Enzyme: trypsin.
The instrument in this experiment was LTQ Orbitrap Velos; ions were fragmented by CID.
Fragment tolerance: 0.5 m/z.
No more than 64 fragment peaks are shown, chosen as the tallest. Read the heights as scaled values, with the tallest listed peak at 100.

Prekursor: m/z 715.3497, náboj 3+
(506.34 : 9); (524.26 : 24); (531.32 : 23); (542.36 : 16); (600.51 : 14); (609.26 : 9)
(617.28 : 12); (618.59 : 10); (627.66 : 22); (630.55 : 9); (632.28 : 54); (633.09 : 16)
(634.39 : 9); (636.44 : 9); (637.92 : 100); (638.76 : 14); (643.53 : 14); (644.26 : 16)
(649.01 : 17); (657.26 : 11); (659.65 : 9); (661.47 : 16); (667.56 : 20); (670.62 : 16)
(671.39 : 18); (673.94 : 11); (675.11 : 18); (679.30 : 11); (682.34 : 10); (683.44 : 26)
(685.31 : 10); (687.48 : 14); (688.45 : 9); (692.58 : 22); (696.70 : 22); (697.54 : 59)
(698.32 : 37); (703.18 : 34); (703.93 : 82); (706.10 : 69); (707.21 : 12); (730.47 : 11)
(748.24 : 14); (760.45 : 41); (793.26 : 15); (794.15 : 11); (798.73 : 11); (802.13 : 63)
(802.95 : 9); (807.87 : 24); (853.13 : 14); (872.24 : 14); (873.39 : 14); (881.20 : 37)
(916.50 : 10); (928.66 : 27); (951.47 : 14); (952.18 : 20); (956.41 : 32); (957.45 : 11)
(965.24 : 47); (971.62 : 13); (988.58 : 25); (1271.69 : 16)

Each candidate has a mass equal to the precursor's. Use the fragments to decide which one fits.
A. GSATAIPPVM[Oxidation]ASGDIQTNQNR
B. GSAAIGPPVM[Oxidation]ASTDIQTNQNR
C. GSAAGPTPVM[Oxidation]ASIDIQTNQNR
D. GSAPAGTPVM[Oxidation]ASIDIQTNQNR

D, which is GSAPAGTPVM[Oxidation]ASIDIQTNQNR. The counts of b and y ions that match are 8 for A, 8 for B, 12 for C and 14 for D.

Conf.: very strong, 99%
Fragment assignments:
- y(4), 531.32
- y(5), 632.28
- y(6), 760.45
- y(8), 988.58
- y(11)++, 630.55
- y(12)++, 703.93
- y(14)++, 802.13
- y(16)++, 881.20
- y(17)++, 916.50
- y(18)++, 965.24
- b(7), 542.36
- b(11), 956.41
- b(14), 1271.69
- b(14)++, 636.44
- b(19)++, 928.66
- b(7)-H2O, 524.26
- y(5) iso1, 633.09
- b(11) iso1, 957.45